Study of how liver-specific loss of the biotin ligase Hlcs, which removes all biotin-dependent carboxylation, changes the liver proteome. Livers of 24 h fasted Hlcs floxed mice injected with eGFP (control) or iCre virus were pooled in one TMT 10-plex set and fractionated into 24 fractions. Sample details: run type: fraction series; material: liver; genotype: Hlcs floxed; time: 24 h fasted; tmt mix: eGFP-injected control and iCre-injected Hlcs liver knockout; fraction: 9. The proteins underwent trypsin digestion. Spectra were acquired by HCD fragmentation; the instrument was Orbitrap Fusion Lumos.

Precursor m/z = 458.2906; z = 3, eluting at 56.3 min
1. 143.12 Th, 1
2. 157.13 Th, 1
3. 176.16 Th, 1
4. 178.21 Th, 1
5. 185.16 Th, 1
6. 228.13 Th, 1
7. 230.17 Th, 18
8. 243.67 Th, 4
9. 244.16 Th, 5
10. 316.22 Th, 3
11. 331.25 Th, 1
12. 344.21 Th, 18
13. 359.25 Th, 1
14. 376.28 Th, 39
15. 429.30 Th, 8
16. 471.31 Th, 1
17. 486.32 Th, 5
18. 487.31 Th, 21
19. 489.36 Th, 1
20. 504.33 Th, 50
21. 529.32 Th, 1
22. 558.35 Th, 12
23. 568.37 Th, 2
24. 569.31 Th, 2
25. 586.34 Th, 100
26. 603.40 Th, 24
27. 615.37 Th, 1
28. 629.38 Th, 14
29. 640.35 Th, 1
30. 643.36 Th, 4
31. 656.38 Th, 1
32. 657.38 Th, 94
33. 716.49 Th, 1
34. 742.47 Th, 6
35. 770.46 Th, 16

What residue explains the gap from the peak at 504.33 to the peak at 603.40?
The gap is 99.07, which matches valine (V), residue mass 99.07.

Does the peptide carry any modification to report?
Yes. To be listed: a TMT 6/10/11-plex tag on the N-terminus and a TMT 6/10/11-plex tag on K8.

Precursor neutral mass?
Take the m/z, subtract 1.00728, multiply what remains by 3, and you get 1371.850 Da.

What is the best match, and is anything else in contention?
{"(+229.16)-NLEAIVQK(+229.16)": "99%"}

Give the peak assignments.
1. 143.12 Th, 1 [?]
2. 157.13 Th, 1 [?]
3. 176.16 Th, 1 [?]
4. 178.21 Th, 1 [?]
5. 185.16 Th, 1 [?]
6. 228.13 Th, 1 [int(VQ)]
7. 230.17 Th, 18 [intact tag]
8. 243.67 Th, 4 [?]
9. 244.16 Th, 5 [y2-NH3++]
10. 316.22 Th, 3 [a1+]
11. 331.25 Th, 1 [?]
12. 344.21 Th, 18 [b1+]
13. 359.25 Th, 1 [y1-NH3+]
14. 376.28 Th, 39 [y1+]
15. 429.30 Th, 8 [a2+]
16. 471.31 Th, 1 [?]
17. 486.32 Th, 5 [y2-H2O+]
18. 487.31 Th, 21 [y2-NH3+]
19. 489.36 Th, 1 [?]
20. 504.33 Th, 50 [y2+]
21. 529.32 Th, 1 [?]
22. 558.35 Th, 12 [a3+]
23. 568.37 Th, 2 [?]
24. 569.31 Th, 2 [b3-NH3+]
25. 586.34 Th, 100 [b3+]
26. 603.40 Th, 24 [y3+]
27. 615.37 Th, 1 [?]
28. 629.38 Th, 14 [a4+]
29. 640.35 Th, 1 [b4-NH3+]
30. 643.36 Th, 4 [?]
31. 656.38 Th, 1 [?]
32. 657.38 Th, 94 [b4+]
33. 716.49 Th, 1 [y4+]
34. 742.47 Th, 6 [a5+]
35. 770.46 Th, 16 [b5+]

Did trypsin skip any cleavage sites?
None present.

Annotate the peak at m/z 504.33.
The ion at m/z 504.33 is y2+, corresponding to the last 2 residues (QK), charge 1+.

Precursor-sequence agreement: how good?
Expected m/z 458.2903; deviation +0.6 ppm.